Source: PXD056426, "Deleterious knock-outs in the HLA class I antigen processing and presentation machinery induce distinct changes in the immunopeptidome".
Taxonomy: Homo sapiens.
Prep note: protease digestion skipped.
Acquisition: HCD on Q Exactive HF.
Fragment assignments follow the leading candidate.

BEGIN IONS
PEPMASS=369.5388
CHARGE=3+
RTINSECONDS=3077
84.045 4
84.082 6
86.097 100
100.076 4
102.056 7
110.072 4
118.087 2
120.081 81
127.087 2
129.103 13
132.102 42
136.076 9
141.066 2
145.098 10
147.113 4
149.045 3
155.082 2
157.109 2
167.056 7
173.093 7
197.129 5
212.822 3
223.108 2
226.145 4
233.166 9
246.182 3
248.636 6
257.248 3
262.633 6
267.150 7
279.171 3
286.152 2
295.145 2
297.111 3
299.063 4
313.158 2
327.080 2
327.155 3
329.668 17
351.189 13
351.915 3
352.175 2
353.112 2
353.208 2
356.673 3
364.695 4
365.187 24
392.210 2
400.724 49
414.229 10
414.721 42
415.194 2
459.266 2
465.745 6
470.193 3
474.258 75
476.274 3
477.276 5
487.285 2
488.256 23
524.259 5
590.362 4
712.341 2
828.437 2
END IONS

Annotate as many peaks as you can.
84.05 (immonium E-H2O) | 86.10 (immonium L/I) | 102.06 (immonium E) | 120.08 (immonium F) | 132.10 (y1) | 279.17 (y2) | 286.15 (b2) | 329.67 (b5²⁺) | 356.67 (b6-NH3²⁺) | 365.19 (b6²⁺) | 414.72 (b7²⁺) | 415.19 (b3) | 488.26 (b8²⁺) | 712.34 (b6-NH3) | 828.44 (b7)

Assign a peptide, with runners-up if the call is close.
REESRAVFL (confidence 99%)

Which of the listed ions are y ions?
y1 and y2.

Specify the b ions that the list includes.
b2, b3, b5, b6, b7 and b8.

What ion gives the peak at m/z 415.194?
The ion observed at m/z 415.194 is b3. It represents the first 3 residues (REE), charge 1+.

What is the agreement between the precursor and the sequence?
By calculation the m/z is 369.5366, which means an error of +5.9 ppm.